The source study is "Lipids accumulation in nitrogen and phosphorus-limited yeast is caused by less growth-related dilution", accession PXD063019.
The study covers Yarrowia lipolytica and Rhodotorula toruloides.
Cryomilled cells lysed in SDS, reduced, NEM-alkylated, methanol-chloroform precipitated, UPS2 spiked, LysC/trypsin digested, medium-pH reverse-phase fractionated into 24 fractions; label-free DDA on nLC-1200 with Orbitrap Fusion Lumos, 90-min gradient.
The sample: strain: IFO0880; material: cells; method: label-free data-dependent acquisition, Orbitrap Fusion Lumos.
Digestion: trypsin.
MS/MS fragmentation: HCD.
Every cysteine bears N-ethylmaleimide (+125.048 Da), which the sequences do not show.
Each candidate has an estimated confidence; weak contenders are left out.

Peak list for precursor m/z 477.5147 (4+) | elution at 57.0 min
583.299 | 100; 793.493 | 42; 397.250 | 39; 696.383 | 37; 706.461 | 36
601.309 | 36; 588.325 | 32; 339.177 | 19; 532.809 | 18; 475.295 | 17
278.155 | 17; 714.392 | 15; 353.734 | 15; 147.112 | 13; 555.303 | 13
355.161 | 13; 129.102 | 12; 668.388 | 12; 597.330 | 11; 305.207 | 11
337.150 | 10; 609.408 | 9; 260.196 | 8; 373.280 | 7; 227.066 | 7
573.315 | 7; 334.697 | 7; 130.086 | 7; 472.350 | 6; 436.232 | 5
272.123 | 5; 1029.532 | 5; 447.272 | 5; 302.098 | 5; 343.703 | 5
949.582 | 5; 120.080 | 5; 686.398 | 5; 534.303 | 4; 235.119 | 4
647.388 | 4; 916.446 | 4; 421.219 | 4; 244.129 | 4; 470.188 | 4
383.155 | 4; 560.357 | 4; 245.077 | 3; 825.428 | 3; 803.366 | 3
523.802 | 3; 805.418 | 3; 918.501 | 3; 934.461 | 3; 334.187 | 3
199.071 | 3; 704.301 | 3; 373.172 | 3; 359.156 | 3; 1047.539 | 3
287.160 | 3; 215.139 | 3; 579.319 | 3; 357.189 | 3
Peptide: EARPFIEDGVSPHVIIK, probability 0.99
Modifications: none
Chemical formula: C87H139N23O25
Theoretical neutral mass: 1906.0312 Da
Error: -0.8 ppm
Share of listed intensity explained: 81%
Bond coverage: 12 of 16
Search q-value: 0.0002
Measured neutral mass: 1906.030 Da
Labelled peaks: 120.080 immonium F, 129.102 y1-18, 130.086 y1-17, 147.112 y1, 227.066 internal ED-18, 235.119 internal PH, 244.129 internal GVS, 245.077 internal ED, 260.196 y2, 272.123 internal DGV, 302.098 internal EDG, 305.207 y5^2+, 334.187 internal PHV, 339.177 b3-18, 353.734 y6^2+, 357.189 b3, 359.156 internal DGVS, 373.280 y3, 397.250 y7^2+, 421.219 internal VSPH, 436.232 b4-18, 447.272 internal PHVI, 472.350 y4, 475.295 y9^2+, 523.802 y10-18^2+, 532.809 y10^2+, 560.357 internal PHVII, 573.315 a5, 583.299 b5-18, 588.325 y11-18^2+, 597.330 y11^2+, 601.309 b5, 609.408 y5, 686.398 a6, 696.383 b6-18, 706.461 y6, 714.392 b6, 793.493 y7, 825.428 b7-18, 949.582 y9